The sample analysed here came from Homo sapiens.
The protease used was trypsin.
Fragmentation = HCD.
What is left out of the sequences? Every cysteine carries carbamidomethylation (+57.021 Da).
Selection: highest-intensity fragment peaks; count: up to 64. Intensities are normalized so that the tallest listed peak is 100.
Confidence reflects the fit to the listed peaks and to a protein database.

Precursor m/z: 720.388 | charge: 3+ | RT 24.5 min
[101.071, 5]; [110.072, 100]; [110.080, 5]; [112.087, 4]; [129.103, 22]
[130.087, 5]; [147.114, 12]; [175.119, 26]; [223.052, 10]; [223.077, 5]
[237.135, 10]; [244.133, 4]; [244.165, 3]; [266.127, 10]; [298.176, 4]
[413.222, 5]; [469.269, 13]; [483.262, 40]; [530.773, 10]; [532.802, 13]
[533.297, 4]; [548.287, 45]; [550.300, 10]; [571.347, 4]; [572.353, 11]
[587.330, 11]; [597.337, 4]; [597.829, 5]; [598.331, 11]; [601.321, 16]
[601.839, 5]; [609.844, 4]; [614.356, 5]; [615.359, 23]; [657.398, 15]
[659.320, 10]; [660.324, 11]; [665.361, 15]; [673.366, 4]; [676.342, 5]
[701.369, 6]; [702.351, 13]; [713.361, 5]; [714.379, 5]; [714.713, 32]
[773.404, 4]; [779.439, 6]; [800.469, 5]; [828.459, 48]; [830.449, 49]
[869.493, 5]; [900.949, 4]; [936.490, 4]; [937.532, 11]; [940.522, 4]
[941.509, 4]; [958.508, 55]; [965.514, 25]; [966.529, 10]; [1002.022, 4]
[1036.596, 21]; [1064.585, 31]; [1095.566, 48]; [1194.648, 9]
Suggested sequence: RLEQSTLHVHQSQQQALR [secure, 99%]
Modifications: none; Formula: C90H151N33O29; Calculated mass: 2158.1355 Da; Matched intensity: 72%; Bond coverage: 11 of 17; From protein: GH3 domain-containing protein (GHDC, Q8N2G8); Location: 54-71; Observed mass: 2158.142 Da
Interpreted peaks: 175.119 y1, 615.359 y5, 830.449 y7, 958.508 y8, 1095.566 y9, 548.287 y9++, 1194.648 y10, 597.829 y10++, 773.404 y13++, 1002.022 y17++, 828.459 b7, 965.514 b8, 483.262 b8++, 1064.585 b9, 532.802 b9++, 601.321 b10++, 665.361 b11++, 900.949 b15++, 936.490 b16++, 598.331 y5-NH3, 800.469 a7, 1036.596 a9, 714.379 precursor-H2O+++, 714.713 precursor-NH3+++, 237.135 internal HV, 266.127 internal HQ, 101.071 immonium Q, 110.072 immonium H, 112.087 immonium R-NH3